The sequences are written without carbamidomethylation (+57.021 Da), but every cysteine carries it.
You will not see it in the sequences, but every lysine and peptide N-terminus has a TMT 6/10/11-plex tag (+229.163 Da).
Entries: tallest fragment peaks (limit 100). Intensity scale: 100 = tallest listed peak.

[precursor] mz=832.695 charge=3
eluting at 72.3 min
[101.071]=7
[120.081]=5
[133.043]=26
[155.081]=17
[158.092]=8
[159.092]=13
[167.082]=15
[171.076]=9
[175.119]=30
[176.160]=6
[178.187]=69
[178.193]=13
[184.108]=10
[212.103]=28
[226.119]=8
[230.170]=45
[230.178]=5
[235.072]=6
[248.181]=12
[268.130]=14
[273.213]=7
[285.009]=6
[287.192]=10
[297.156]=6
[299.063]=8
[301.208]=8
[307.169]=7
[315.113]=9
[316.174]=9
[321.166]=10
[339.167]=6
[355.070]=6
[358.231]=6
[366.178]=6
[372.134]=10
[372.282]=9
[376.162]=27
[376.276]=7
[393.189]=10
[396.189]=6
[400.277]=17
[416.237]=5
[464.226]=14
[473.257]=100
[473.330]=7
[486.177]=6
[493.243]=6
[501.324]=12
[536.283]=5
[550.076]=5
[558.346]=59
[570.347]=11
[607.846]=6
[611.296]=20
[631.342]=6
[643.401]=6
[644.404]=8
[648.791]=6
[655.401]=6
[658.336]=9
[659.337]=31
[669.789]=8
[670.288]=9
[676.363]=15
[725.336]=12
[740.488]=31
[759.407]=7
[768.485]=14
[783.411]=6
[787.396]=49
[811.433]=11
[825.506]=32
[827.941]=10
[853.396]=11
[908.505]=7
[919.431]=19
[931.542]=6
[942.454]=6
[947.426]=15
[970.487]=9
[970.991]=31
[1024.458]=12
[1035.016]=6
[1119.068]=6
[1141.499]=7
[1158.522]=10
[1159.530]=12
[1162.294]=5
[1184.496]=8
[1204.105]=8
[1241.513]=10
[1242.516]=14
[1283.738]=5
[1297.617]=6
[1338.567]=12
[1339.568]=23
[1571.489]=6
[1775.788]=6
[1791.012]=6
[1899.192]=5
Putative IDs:
1) AGDWQCPNPGCGNQNFAW[Dioxidation]R (good)
Formula: C103[13C]4H151N32[15N]O33S2; Bond coverage: 16 of 18; From protein: RNA-binding protein EWS (EWSR1, Q01844); Observed mass: 2495.063 Da; Order not fixed by the main ion series: P7-N8, G12-N13
Fragment ions:
| m/z | ion |
|---|---|
| 175.119 | y1 |
| 393.189 | y2 |
| 464.226 | y3 |
| 611.296 | y4 |
| 725.336 | y5 |
| 853.396 | y6 |
| 1024.458 | y8 |
| 1184.496 | y9 |
| 1241.513 | y10 |
| 1338.567 | y11 |
| 669.789 | y11²⁺ |
| 301.208 | b1 |
| 358.231 | b2 |
| 473.257 | b3 |
| 659.337 | b4 |
| 787.396 | b5 |
| 947.426 | b6 |
| 1158.522 | b8 |
| 158.092 | y1-NH3 |
| 376.162 | y2-NH3 |
| 1141.499 | b8-NH3 |
| 273.213 | a1 |
| 631.342 | a4 |
| 919.431 | a6 |
| 315.113 | internal PGC |
| 366.178 | internal PNPG |
| 372.134 | internal CPN |
| 486.177 | internal PGCGN |
| 101.071 | immonium Q |
| 120.081 | immonium F |
| 133.043 | immonium C(cam) |
| 159.092 | immonium W |
| 230.170 | intact tag |
| 670.288 | y11²⁺+i |
| 1159.530 | b8+i |
| 1242.516 | y10+i |

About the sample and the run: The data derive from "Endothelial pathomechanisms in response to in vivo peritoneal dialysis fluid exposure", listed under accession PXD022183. Sample organism: Homo sapiens. The digesting enzyme was trypsin. Instrument used: Q Exactive. Fragmentation used: HCD.